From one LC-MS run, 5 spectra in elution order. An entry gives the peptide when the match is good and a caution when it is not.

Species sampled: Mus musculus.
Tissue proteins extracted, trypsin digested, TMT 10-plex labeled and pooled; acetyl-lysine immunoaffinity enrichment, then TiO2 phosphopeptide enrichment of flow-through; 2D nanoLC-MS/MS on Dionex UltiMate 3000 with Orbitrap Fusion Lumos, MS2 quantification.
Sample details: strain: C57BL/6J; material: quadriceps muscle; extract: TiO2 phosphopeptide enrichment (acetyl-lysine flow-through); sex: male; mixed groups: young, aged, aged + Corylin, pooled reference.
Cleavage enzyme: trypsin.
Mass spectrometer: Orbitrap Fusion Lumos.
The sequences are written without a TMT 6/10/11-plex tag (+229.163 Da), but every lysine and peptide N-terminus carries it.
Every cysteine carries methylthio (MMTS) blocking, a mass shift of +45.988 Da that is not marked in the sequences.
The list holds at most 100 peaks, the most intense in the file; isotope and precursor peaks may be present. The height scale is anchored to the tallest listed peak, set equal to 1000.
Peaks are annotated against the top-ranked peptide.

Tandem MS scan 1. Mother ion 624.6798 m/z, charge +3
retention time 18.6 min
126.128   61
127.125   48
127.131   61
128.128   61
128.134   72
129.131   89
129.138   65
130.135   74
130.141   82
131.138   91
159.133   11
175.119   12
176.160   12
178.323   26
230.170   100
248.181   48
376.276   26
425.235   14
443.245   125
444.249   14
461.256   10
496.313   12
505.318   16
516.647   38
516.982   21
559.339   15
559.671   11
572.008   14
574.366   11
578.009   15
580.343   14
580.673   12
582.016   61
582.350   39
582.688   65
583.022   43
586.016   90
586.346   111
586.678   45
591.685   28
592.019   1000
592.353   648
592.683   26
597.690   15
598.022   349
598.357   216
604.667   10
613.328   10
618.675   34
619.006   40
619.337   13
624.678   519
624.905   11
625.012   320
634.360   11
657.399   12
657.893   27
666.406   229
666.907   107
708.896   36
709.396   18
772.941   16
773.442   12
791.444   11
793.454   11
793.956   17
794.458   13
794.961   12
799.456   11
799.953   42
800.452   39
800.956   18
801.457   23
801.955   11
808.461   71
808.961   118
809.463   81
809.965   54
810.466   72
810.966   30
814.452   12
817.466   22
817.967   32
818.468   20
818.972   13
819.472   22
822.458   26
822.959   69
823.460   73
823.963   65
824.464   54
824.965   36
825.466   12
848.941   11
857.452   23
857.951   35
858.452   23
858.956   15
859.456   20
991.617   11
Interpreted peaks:
y1 +K 376.276
y2 +E 505.318
y3 +E 634.360
y4 +K 991.617
y4^2+ 496.313
y5^2+ +R 574.366
y7^2+ +PS 666.406
y7-18^2+ 657.399
y7-17^2+ 657.893
b3-98 443.245
prec-98^3+ 592.019
prec-18^3+ 618.675
prec^3+ 624.678
cleaved tag 230.170
tag reporter 126.128
tag reporter 127.125
tag reporter 127.131
tag reporter 128.128
tag reporter 128.134
tag reporter 129.131
tag reporter 129.138
tag reporter 130.135
tag reporter 130.141
tag reporter 131.138
b3-98 13C 444.249
prec-98^3+ 13C 592.353
prec-98^3+ 13C2 592.683
prec-18^3+ 13C 619.006
prec-18^3+ 13C2 619.337
prec^3+ 13C 625.012
y7^2+ 13C 666.907
Peptide call: GSS[+79.9663]PSRKEEK
Confidence: 90%
Competing matches: GS[+79.9663]SPSRKEEK (10%)
Same sequence; the site is what is uncertain.

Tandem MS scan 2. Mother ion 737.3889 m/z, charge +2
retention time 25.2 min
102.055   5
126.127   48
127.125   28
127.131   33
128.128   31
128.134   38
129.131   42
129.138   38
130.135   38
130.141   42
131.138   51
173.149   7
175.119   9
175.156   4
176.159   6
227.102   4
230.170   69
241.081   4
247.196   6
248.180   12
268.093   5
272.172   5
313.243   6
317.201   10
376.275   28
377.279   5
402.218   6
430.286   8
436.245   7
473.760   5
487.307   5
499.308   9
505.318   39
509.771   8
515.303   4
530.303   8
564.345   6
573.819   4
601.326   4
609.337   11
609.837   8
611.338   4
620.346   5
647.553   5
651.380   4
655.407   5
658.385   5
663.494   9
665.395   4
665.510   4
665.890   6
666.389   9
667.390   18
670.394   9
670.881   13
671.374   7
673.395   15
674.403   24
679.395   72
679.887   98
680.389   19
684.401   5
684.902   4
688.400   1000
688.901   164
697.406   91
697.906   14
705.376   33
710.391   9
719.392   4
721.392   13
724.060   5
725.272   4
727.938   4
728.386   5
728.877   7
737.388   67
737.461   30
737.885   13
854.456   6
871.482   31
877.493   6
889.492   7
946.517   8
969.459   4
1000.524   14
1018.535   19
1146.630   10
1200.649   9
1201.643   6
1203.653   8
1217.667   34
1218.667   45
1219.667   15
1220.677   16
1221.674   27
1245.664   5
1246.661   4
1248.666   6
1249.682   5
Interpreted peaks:
y1 +K 376.275
y2 +E 505.318
y3 +D 620.346
y4 +T 721.392
y5 +R 877.493
b6 969.459
y2-18 487.307
y6-18 946.517
y6-18^2+ 473.760
y7-18^2+ 530.303
b3-98 499.308
b4-98 655.407
b6-98 871.482
b6-98^2+ 436.245
b7-98 1000.524
prec-98^2+ 688.400
prec-18^2+ 728.386
prec-17^2+ 728.877
prec^2+ 737.388
immonium E 102.055
cleaved tag 230.170
tag reporter 126.127
tag reporter 127.125
tag reporter 127.131
tag reporter 128.128
tag reporter 128.134
tag reporter 129.131
tag reporter 129.138
tag reporter 130.135
tag reporter 130.141
tag reporter 131.138
y1 13C 377.279
prec-98^2+ 13C 688.901
prec^2+ 13C 737.885
Peptide call: S[+79.9663]LSRTDEK
Confidence: 55%
Competing matches: SLS[+79.9663]RTDEK (30%)
Same sequence; the site is what is uncertain.

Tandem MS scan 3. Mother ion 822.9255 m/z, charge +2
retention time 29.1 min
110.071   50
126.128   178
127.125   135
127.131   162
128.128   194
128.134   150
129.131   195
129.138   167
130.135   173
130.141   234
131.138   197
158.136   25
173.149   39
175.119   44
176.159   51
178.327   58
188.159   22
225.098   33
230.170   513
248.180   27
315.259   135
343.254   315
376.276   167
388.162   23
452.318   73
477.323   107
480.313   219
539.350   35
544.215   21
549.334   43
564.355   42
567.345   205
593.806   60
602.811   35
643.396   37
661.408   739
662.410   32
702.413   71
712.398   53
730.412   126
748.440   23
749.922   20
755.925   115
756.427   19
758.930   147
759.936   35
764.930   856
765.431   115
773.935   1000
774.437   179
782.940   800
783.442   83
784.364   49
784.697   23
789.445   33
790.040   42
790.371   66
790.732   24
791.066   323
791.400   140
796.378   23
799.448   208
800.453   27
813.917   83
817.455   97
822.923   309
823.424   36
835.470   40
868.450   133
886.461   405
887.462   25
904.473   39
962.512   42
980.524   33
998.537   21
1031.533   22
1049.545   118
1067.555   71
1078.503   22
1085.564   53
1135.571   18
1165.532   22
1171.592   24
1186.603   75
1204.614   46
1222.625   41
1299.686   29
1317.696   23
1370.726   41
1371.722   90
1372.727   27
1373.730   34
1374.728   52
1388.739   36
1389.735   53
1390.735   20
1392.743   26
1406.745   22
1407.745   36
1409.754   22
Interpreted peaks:
y1 +K 376.276
y2 +T 477.323
y3 +S 564.355
y4 +P 661.408
y5 +S 748.440
y7 +YS[+79.9663] 1078.503
y8 +S 1165.532
b1 +L 343.254
b2 +H 480.313
b3 +S 567.345
b4 +Y 730.412
y4-18 643.396
y6-98 817.455
y7-98 980.524
y8-98 1067.555
y9-98 1204.614
y9-98^2+ 602.811
b3-18 549.334
b4-18 712.398
b6-98 886.461
b9-98 1171.592
a1 315.259
a2 452.318
a3 539.350
a4 702.413
prec-98^2+ 773.935
prec-18^2+ 813.917
prec^2+ 822.923
internal-HS 225.098
internal-HSY 388.162
immonium H 110.071
cleaved tag 230.170
tag reporter 126.128
tag reporter 127.125
tag reporter 127.131
tag reporter 128.128
tag reporter 128.134
tag reporter 129.131
tag reporter 129.138
tag reporter 130.135
tag reporter 130.141
tag reporter 131.138
y4 13C 662.410
prec-98^2+ 13C 774.437
prec^2+ 13C 823.424
b6-98 13C 887.462
Peptide call: LHSYS[+79.9663]SPSTK
Confidence: 75%
Competing matches: LHSYSS[+79.9663]PSTK (20%)
Same sequence; the site is what is uncertain.

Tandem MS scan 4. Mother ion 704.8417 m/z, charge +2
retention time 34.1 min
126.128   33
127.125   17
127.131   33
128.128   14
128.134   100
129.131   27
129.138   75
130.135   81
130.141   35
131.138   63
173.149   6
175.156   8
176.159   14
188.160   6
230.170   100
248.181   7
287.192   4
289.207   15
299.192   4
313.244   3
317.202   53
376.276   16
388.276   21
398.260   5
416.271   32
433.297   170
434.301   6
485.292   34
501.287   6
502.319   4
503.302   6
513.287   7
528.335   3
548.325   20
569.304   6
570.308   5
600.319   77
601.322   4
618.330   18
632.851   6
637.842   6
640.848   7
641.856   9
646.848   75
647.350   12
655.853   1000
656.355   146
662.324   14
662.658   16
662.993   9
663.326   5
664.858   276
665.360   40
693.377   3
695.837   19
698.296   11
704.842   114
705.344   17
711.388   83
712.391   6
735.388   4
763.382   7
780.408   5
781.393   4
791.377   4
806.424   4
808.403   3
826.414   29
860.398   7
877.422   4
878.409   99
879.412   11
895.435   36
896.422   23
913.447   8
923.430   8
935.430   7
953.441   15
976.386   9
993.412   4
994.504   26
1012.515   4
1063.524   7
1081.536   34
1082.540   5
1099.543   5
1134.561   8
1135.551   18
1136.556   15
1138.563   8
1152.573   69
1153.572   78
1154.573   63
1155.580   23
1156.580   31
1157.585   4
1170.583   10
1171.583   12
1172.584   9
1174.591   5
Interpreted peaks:
y1 +K 376.276
y2 +G 433.297
y3 +D 548.325
y4 +Y 711.388
y5 +D 826.414
y6 +S[+79.9663] 993.412
b1 +S 317.202
b2 +V 416.271
b4 +S[+79.9663]D 698.296
b6 +YD 976.386
y4-18 693.377
y5-18 808.403
y6-98 895.435
y7-98 994.504
b2-18 398.260
b3-98 485.292
b4-98 600.319
b5-98 763.382
b6-98 878.409
b7-98 935.430
a1 289.207
a2 388.276
prec-98^2+ 655.853
prec-18^2+ 695.837
prec^2+ 704.842
cleaved tag 230.170
tag reporter 126.128
tag reporter 127.125
tag reporter 127.131
tag reporter 128.128
tag reporter 128.134
tag reporter 129.131
tag reporter 129.138
tag reporter 130.135
tag reporter 130.141
tag reporter 131.138
y2 13C 434.301
b4-98 13C 601.322
prec-98^2+ 13C 656.355
prec^2+ 13C 705.344
y4 13C 712.391
b6-98 13C 879.412
Peptide call: SVS[+79.9663]DYDGK
Confidence: 99%

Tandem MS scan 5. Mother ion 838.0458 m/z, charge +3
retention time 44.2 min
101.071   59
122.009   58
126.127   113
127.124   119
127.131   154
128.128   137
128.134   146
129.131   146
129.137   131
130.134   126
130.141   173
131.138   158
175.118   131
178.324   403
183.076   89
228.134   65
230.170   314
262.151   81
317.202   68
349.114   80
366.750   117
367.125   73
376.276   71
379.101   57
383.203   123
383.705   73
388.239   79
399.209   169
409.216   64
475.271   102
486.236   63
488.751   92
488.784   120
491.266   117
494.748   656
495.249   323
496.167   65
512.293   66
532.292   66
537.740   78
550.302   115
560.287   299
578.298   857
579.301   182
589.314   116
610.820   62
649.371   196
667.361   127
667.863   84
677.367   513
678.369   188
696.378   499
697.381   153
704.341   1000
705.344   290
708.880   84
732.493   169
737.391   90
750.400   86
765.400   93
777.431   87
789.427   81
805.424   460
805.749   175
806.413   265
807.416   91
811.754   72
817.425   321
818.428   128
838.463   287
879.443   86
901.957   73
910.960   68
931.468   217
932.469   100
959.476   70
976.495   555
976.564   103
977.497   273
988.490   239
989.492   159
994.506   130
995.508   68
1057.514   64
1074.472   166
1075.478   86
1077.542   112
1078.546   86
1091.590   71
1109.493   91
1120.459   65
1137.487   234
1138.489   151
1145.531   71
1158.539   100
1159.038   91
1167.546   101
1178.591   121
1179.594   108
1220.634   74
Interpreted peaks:
y1 +R 175.118
y2 +S 262.151
y3 +H 399.209
y4 +L 512.293
y6 +PS 696.378
y9 +PNS[+79.9663] 1074.472
y9^2+ 537.740
b1 +S 317.202
b2 +A 388.239
b3 +S 475.271
b4 +G 532.292
b5 +G 589.314
b6 +D 704.341
b7 +L 817.425
b8 +N 931.468
b9 +G 988.490
b10 +C 1137.487
y7-98 765.400
y7-98^2+ 383.203
y8-98 879.443
y9-98 976.495
y9-98^2+ 488.751
y10-98 1077.542
y11-98 1178.591
b10-17 1120.459
a7 789.427
a10 1109.493
internal-PNS[+79.9663] 379.101
cleaved tag 230.170
tag reporter 126.127
tag reporter 127.124
tag reporter 127.131
tag reporter 128.128
tag reporter 128.134
tag reporter 129.131
tag reporter 129.137
tag reporter 130.134
tag reporter 130.141
tag reporter 131.138
y7-98^2+ 13C 383.705
y6 13C 697.381
b6 13C 705.344
b7 13C 818.428
b8 13C 932.469
y9-98 13C 977.497
b9 13C 989.492
y9 13C 1075.478
y10-98 13C 1078.546
b10 13C 1138.489
y11-98 13C 1179.594
Peptide call: SASGGDLNGCVTTPNS[+79.9663]PSLHSR
Confidence: 99%